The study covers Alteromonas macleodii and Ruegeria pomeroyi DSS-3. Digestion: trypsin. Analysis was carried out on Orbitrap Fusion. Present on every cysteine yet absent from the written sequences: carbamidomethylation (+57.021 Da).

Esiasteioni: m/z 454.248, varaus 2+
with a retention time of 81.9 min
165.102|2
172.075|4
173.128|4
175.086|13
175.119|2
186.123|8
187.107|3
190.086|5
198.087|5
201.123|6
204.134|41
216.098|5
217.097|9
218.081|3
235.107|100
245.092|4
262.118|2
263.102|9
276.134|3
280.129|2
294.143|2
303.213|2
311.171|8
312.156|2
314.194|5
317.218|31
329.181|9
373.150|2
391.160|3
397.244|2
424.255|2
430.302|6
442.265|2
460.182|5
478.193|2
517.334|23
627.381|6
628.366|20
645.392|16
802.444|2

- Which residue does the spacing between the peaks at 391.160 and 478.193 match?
  The peaks are 87.033 apart, matching serine (S) with residue mass 87.032.

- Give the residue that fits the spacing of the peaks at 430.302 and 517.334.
  Measured gap 87.032 versus residue mass 87.032: a match to serine (S).

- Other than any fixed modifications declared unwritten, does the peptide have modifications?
  No.

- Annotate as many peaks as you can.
  204.13 is y2, 317.22 is y3, 430.30 is y4, 517.33 is y5, 645.39 is y6, 263.10 is b2, 391.16 is b3, 478.19 is b4, 186.12 is y2-H2O, 187.11 is y2-NH3, 627.38 is y6-H2O, 628.37 is y6-NH3, 314.19 is y6-H2O²⁺, 245.09 is b2-H2O, 373.15 is b3-H2O, 460.18 is b4-H2O, 235.11 is a2, 173.13 is int SI-CO, 198.09 is int QS-H2O, 201.12 is int SI, 216.10 is int QS, 276.13 is int FQ, 311.17 is int QSI-H2O, 329.18 is int QSI, 442.27 is int QSII

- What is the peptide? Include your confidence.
  1) DFQSIIGK (0.99)

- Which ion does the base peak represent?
  m/z 235.107 is a2: the first 2 residues (DF), charge 1+, minus CO.

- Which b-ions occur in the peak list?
  b2, b3 and b4.

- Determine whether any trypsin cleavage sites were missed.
  Zero.

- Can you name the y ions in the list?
  y2, y3, y4, y5 and y6.